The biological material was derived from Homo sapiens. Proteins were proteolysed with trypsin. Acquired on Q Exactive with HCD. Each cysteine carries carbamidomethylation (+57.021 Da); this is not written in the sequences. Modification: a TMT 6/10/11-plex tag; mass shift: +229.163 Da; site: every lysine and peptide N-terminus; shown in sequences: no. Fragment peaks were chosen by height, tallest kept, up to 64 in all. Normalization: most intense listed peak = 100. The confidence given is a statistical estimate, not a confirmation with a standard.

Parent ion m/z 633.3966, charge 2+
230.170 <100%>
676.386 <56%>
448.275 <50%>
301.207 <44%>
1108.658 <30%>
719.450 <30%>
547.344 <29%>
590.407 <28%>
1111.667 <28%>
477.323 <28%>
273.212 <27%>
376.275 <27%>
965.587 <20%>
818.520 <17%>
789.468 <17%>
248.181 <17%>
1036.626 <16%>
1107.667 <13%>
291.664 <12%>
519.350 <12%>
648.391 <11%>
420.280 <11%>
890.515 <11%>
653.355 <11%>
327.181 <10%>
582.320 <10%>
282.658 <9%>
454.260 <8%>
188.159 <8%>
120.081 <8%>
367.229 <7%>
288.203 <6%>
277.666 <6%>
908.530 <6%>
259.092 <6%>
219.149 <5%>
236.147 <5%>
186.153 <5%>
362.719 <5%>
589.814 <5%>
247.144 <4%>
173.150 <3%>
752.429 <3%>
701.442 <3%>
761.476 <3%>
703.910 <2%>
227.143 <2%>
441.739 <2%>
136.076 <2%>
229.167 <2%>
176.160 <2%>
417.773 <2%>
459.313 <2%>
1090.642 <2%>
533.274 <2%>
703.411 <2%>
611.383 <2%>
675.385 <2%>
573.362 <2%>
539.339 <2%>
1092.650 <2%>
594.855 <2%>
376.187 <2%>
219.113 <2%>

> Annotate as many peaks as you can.
y1 (376.275); y2 (477.323); y3 (590.407); y4 (719.450); y5 (818.520); y6 (965.587); b1 (301.207); b2 (448.275); b3 (547.344); b4 (676.386); b5 (789.468); b6 (890.515); y2-H2O (459.313); y4-H2O (701.442); a1 (273.212); a2 (420.280); a3 (519.350); a4 (648.391); a5 (761.476); internal-FV-CO (219.149); internal-FV (247.144); internal-FVE (376.187); immonium F (120.081); intact tag (230.170)

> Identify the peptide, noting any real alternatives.
AFVELTK [0.99]

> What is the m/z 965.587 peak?
The ion y6 accounts for m/z 965.587: the last 6 residues (FVELTK), charge 1+.

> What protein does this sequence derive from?
Phosphoacetylglucosamine mutase (PGM3, O95394), residues 190 to 196.